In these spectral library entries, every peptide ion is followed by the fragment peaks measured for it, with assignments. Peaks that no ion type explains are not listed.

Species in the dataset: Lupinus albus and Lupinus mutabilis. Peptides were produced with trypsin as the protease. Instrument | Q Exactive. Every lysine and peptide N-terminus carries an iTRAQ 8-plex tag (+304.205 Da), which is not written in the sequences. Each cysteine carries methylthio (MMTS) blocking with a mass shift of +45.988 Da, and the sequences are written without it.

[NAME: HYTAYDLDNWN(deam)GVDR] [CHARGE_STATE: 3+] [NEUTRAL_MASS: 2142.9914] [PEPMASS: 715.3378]
# m/z	height	annotation
136.078	100	Y immonium
175.121	53	y1+
221.641	33	b1++
303.171	20	b2++
344.691	48	b3-H2O++
353.696	51	b3++
380.209	33	b4-H2O++
389.218	50	y3+
442.271	71	b1+
446.238	93	y4+
528.260	77	b6++
544.241	14	y5-NH3+
561.270	79	y5+
605.332	20	b2+
642.315	22	b8++
706.380	13	b3+
747.349	29	y6+
777.417	17	b4+
861.383	29	y7+
976.410	28	y8+
1055.509	25	b6+
1089.497	15	y9+
1204.526	15	y10+
END
P(correct): 0.95

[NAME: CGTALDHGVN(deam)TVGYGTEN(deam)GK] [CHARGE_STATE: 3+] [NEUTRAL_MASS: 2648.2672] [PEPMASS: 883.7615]
# m/z	height	annotation
136.075	26	Y immonium
305.212	44	tag ion
451.318	92	y1+
508.340	79	y2+
524.747	37	b7++
553.260	100	b8++
602.793	35	b9++
623.367	34	y3+
660.309	87	b10++
683.322	20	b4+
701.824	23	b11-H2O++
751.367	21	b12-H2O++
760.359	19	b12++
788.873	21	b13++
796.400	19	b5+
853.459	16	y5+
870.410	20	b14++
877.759	24	precursor-H2O+++
911.426	66	b6+
1048.484	17	b7+
1130.565	35	y8+
1204.584	15	b9+
1229.630	22	y9+
1319.618	11	b10+
1330.668	23	y10+
1445.694	28	y11+
END
P(correct): 0.99